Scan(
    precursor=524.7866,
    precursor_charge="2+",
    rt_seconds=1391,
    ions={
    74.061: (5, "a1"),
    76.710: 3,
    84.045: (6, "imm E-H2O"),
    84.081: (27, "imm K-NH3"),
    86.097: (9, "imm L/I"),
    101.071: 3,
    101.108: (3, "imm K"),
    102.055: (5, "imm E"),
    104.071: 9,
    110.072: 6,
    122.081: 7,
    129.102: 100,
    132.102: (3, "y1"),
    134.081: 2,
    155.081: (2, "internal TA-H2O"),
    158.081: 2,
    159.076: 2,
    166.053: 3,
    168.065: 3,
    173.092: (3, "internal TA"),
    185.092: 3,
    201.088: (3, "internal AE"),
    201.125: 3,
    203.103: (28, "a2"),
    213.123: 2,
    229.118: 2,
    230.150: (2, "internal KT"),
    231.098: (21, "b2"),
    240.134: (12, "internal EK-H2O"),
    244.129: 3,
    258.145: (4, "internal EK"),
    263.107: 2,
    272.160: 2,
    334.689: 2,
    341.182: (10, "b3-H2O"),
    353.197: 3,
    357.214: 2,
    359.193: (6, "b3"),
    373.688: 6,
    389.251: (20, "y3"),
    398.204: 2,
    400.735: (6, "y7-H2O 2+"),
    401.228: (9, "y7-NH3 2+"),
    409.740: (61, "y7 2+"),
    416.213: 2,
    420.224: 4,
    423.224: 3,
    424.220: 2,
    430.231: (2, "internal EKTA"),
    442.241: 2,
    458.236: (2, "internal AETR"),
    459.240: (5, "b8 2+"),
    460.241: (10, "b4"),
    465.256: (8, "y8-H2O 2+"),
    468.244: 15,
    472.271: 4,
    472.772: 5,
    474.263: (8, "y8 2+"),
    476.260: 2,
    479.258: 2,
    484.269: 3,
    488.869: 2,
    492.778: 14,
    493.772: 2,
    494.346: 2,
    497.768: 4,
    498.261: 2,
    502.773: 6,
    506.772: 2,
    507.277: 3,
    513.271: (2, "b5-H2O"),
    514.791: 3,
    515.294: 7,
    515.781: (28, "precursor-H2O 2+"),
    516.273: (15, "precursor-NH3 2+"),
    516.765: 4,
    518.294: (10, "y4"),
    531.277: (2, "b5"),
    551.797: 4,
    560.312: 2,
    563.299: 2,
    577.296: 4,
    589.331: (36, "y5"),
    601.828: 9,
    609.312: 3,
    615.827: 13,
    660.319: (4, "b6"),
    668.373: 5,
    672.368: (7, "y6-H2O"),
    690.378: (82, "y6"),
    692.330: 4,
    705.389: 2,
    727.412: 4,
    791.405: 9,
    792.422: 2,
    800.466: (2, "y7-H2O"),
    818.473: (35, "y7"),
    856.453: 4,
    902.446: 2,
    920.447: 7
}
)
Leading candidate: TEKTAETRL - 99%
Chemical formula: C43H77N13O17; Calculated mass: 1047.5560 Da; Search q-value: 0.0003; From protein: Kinesin-like protein KIF14 (KIF14, Q15058); Protein positions: 111-119

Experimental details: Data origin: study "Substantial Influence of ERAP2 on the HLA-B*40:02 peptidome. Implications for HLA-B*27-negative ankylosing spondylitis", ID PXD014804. The sample comes from Homo sapiens. The sample: strain: HMy2.C1R transfected with HLA-B*40:02; material: B lymphoblastoid cells; extract: HLA class I-bound peptides (W6/32 immunoaffinity, acid elution). The samples were not digested with a protease. Fragmentation by HCD; spectra measured on Q Exactive.